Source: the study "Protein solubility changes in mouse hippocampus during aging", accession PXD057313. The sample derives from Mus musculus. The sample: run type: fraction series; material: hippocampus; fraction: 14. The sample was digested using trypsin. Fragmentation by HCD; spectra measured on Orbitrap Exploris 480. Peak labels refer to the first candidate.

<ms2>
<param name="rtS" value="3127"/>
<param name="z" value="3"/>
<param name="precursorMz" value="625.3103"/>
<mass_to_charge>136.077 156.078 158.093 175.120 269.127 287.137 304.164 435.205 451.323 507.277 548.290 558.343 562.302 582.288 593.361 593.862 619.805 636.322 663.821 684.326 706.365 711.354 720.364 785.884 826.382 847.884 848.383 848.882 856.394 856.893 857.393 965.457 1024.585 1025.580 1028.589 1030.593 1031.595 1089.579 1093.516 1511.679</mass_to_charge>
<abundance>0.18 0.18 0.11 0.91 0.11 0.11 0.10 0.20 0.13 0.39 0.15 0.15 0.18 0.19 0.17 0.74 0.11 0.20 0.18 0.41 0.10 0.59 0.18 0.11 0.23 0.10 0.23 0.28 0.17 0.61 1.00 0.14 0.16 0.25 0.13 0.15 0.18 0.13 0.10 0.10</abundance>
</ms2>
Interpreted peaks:
- y1 +R, 175.12
- y2 +E, 304.16
- y3 +M, 435.21
- y4 +L, 548.29
- y5 +Y, 711.35
- y6 +D, 826.38
- y9²⁺ +QQR, 619.81
- y10²⁺ +E, 684.33
- b2 +[TMTpro]-SD, 507.28
- b3 +E, 636.32
- b7²⁺, 582.29
- b8²⁺ +Y, 663.82
- b9²⁺ +L, 720.36
- b10²⁺ +M, 785.88
- y1-NH3, 158.09
- y2-NH3, 287.14
- y7-NH3, 965.46
- y8-NH3, 1093.52
- Imm-Y, 136.08
Top candidate: [TMTpro]-SDEQQRDYLMER, near certain
Modified residues: a TMTpro tag on the N-terminus
Monoisotopic mass: 1872.8961 Da
Matched intensity: 47%
Bonds covered: 8 of 11
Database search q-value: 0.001
Protein's organism: Mus musculus
Neutral mass: 1872.909 Da